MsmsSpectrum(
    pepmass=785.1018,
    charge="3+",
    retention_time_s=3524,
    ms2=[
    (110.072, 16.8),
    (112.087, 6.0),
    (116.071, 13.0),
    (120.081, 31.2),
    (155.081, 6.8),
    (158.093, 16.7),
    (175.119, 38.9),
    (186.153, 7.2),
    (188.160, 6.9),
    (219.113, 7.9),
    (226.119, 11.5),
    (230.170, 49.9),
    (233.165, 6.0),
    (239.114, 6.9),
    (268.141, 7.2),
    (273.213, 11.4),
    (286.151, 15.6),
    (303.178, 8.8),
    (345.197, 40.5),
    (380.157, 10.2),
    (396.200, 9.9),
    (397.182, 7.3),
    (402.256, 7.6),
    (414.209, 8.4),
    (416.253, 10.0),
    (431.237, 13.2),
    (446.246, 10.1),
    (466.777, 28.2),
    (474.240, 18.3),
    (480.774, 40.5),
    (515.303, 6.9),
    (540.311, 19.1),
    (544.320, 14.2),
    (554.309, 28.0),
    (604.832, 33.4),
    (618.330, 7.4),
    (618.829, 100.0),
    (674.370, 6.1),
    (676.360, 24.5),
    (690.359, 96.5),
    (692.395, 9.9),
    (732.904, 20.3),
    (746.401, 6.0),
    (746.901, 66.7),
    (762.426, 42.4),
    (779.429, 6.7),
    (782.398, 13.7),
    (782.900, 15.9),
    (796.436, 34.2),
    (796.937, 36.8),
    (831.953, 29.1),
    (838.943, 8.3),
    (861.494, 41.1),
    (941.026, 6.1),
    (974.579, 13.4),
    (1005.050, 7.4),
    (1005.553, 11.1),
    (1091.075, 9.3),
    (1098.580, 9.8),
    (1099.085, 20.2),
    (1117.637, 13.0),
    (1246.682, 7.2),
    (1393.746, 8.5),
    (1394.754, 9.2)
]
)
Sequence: (tmt)-DEK(tmt)EFEE(me)LVAFIQQR, probability 0.90
PTMs: a TMT 6/10/11-plex tag on the N-terminus, a TMT 6/10/11-plex tag on K3 and methylation on E7
Monoisotopic mass: 2352.2731 Da
Error: +4.4 ppm
Intensity explained: 70%
Source protein: Titin (Ttn, A2ASS6)
Location: 9523-9537
Precursor neutral mass: 2352.284 Da
Matched peaks:
112.087 imm. R-NH3
120.081 imm. F
158.093 y1-NH3+
175.119 y1+
219.113 int. AF
230.170 intact tag
286.151 y2-NH3+
303.178 y2+
345.197 b1+
414.209 y3-NH3+
416.253 b3++
431.237 y3+
446.246 a2+
474.240 b2+
480.774 b4++
544.320 y4+
554.309 b5++
618.829 b6++
690.359 b7++
746.901 b8++
762.426 y6+
779.429 prec-NH3+++
796.436 b9++
796.937 b9++ iso1
831.953 b10++
861.494 y7+
974.579 y8+
1005.050 y14++
1005.553 y14++ iso1
1117.637 y9+
1246.682 y10+
1393.746 y11+
1394.754 y11+ iso1

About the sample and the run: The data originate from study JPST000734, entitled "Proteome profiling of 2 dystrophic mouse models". Origin (species): Mus musculus. Proteins were digested with trypsin. These are HCD spectra acquired on Q Exactive.